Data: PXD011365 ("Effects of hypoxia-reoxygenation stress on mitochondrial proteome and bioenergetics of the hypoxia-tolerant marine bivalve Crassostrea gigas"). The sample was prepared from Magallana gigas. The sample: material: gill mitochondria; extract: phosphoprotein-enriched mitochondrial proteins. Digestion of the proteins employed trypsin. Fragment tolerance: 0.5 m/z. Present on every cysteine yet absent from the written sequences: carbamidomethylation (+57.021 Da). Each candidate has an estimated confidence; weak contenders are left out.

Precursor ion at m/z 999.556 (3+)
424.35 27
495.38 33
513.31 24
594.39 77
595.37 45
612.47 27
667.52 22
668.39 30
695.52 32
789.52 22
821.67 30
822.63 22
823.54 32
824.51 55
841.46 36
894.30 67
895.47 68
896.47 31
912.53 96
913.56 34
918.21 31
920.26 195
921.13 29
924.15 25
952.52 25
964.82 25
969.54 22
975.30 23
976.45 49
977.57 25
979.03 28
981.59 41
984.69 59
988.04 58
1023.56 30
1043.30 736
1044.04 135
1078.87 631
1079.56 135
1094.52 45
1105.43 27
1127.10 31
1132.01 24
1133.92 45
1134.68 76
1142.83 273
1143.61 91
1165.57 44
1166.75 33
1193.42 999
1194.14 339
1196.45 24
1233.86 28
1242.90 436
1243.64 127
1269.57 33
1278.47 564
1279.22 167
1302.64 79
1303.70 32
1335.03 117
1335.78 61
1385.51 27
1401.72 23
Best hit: LNTIAVTQAVFPVVAAVHAAAYAIDETLK
Assignment confidence: 99%
Not ruled out: nothing close
Modifications: none; Elemental formula: C138H222N34O40; Explained intensity: 70%; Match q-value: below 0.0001; Observed mass: 2995.646 Da
Annotation:
- 424.35: b4-H2O
- 495.38: b5-H2O
- 513.31: b5
- 594.39: b6-H2O
- 612.47: b6
- 824.51: b8-NH3
- 841.46: b8
- 895.47: b9-NH3
- 896.47: b9-NH3 isotope
- 912.53: b9
- 913.56: b9 isotope
- 920.26: y18++
- 952.52: y8
- 1023.56: y9
- 1043.30: y20++
- 1078.87: y21++
- 1094.52: y10
- 1142.83: y22++
- 1165.57: y11
- 1166.75: y11 isotope
- 1193.42: y23++
- 1242.90: y24++
- 1278.47: y25++
- 1302.64: y12
- 1303.70: y12 isotope
- 1335.03: y26++
- 1385.51: y27++
- 1401.72: y13